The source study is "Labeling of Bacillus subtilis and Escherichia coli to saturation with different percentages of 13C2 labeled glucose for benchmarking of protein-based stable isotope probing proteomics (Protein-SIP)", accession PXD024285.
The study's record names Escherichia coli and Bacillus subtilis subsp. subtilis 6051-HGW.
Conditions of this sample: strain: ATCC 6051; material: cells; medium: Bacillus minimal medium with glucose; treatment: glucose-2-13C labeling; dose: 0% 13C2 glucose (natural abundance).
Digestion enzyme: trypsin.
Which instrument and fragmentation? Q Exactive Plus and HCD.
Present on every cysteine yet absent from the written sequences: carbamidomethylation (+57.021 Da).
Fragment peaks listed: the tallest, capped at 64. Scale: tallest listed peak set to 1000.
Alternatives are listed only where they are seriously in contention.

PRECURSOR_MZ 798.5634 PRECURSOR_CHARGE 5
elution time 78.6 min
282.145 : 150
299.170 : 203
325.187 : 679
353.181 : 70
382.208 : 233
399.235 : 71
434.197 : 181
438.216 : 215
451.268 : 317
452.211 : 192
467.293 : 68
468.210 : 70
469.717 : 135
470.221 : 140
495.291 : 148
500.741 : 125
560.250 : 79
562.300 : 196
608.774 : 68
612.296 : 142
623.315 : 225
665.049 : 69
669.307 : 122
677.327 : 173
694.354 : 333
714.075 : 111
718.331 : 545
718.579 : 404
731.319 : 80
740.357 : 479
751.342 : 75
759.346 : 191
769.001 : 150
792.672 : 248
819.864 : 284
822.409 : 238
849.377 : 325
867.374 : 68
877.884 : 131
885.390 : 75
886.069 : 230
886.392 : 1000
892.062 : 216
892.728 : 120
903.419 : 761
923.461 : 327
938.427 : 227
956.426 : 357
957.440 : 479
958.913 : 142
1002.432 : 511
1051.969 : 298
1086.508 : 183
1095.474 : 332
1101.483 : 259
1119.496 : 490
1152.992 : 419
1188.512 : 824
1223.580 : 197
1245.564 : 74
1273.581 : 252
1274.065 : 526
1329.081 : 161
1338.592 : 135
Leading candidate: ESPEDKQAAYPVQGIADSVSYDHYDHYTQAGDLYR
P(correct): 99%
Other possibilities: none
Mods: none
Calculated monoisotopic mass: 3987.7824 Da
Precursor mass error: -0.4 ppm
Matched intensity: 64%
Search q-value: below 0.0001
From protein: Vegetative catalase (katA, P26901)
Position in protein: 392-426
Protein's organism: Bacillus subtilis
Neutral mass: 3987.781 Da
Residues whose order the peaks leave open: E1-A8, G14-I15, Y21-D22, G31-D32, L33-R35
Peaks accounted for:
mz,ion
299.170,int(QGI)
325.187,int(PVQ)
382.208,int(PVQG)
399.235,int(KQAA)
434.197,b8-H2O²⁺
451.268,y3
469.717,b9-H2O²⁺
470.221,int(PEDK)
495.291,int(PVQGI)
560.250,b10²⁺
608.774,b11²⁺
612.296,y10²⁺
623.315,y5
677.327,y6-NH3
694.354,y6
751.342,y12²⁺
769.001,y19³⁺
792.672,y20³⁺
819.864,y13²⁺
822.409,y7
849.377,y22³⁺
867.374,b8-H2O
885.390,b8
892.062,y23³⁺
923.461,y8
938.427,b9-H2O
956.426,b9
957.440,y25³⁺
958.913,y15²⁺
1002.432,y16²⁺
1051.969,y17²⁺
1086.508,y9
1095.474,y18²⁺
1101.483,b10-H2O
1119.496,b10
1152.992,y19²⁺
1188.512,y20²⁺
1223.580,y10
1273.581,y22²⁺
1329.081,y23-NH3²⁺
1338.592,y11